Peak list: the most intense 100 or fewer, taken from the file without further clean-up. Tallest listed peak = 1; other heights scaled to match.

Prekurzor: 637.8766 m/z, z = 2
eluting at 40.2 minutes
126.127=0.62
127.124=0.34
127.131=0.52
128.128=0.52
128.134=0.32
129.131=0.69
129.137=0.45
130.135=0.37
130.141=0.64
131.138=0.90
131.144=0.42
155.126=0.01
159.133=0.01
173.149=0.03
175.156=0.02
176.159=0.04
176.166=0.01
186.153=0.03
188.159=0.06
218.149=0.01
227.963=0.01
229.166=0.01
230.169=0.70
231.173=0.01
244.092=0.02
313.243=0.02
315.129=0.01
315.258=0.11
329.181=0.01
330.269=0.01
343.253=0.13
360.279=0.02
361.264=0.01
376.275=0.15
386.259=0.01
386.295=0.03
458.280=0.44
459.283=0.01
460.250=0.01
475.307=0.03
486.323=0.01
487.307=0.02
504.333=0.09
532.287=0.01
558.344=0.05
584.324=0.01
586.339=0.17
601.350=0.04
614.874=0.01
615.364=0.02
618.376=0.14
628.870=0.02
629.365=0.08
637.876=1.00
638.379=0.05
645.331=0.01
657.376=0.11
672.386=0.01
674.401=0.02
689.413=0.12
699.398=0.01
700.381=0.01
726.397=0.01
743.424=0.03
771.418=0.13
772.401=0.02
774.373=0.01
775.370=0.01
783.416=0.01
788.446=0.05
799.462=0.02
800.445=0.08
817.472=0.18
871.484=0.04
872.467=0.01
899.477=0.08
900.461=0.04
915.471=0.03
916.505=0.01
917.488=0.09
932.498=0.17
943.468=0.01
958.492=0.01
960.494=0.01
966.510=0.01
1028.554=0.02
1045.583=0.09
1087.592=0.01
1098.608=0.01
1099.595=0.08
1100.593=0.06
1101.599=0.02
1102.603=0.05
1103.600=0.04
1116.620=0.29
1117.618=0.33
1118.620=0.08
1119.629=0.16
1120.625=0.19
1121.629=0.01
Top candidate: (+229.16)-LDQANQK(+229.16) [99%]
Mods: a TMT 6/10/11-plex tag on the N-terminus and a TMT 6/10/11-plex tag on K7 | Calculated monoisotopic mass: 1273.7396 Da | Precursor mass error: -0.7 ppm | Share of listed intensity explained: 82% | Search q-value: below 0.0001 | Neutral mass: 1273.739 Da
Matched peaks: 126.127 [tag reporter], 127.124 [tag reporter], 127.131 [tag reporter], 128.128 [tag reporter], 128.134 [tag reporter], 129.131 [tag reporter], 129.137 [tag reporter], 130.135 [tag reporter], 130.141 [tag reporter], 131.138 [tag reporter], 131.144 [tag reporter], 230.169 [intact tag], 231.173 [intact tag 13C], 244.092 [DQ internal], 315.129 [DQA internal], 315.258 [a1], 343.253 [b1], 376.275 [y1], 458.280 [b2], 459.283 [b2 13C], 486.323 [y2-H2O], 487.307 [y2-NH3], 504.333 [y2], 558.344 [a3], 586.339 [b3], 601.350 [y3-NH3], 618.376 [y3], 628.870 [parent-H2O++], 629.365 [parent-NH3++], 637.876 [parent++], 638.379 [parent++ 13C], 657.376 [b4], 672.386 [y4-NH3], 689.413 [y4], 743.424 [a5], 771.418 [b5], 800.445 [y5-NH3], 817.472 [y5], 871.484 [a6], 899.477 [b6], 915.471 [y6-NH3], 932.498 [y6]

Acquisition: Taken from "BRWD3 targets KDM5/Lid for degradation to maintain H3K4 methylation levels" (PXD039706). Sample source (organism): Drosophila melanogaster. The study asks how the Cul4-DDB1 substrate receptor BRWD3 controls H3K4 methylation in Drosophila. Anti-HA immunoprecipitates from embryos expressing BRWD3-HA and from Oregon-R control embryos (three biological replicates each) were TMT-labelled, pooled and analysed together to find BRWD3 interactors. Digest: trypsin. Setup: Orbitrap Fusion, HCD.